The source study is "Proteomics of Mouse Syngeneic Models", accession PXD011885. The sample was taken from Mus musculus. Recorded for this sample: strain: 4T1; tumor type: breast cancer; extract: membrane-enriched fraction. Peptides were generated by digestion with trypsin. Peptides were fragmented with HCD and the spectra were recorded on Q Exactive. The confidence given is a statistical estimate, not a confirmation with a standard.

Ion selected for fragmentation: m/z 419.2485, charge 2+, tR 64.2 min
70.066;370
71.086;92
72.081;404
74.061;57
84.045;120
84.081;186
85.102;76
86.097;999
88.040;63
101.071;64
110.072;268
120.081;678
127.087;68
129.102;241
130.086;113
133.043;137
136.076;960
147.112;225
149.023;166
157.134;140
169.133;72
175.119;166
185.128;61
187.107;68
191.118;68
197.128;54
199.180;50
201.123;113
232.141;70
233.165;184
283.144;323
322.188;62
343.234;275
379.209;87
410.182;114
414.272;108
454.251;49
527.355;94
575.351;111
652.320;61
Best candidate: YFIAPVK
Probability: 98%
Calculated mass: 836.4796 Da
Mass error: +3.4 ppm
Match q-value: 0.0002
Protein match: Laminin subunit gamma-1 (Lamc1, P02468)
Position in protein: 556-562
Protein's organism: Mus musculus
Precursor neutral mass: 836.482 Da
Stretches of unproven order: Y1-F2, P5-V6
Ions assigned:
imm(L/I) 86.10
imm(Y) 136.08
imm(F) 120.08
imm(V) 72.08
imm(P) 70.07
a(2) 283.14
y(3) 343.23
y(1)-H2O 129.10
y(1) 147.11
imm(K-NH3) 84.08
internal IA-CO 157.13
y(1)-NH3 130.09
y(4) 414.27
y(5) 527.36
internal PV-CO 169.13
internal IA 185.13
internal PV 197.13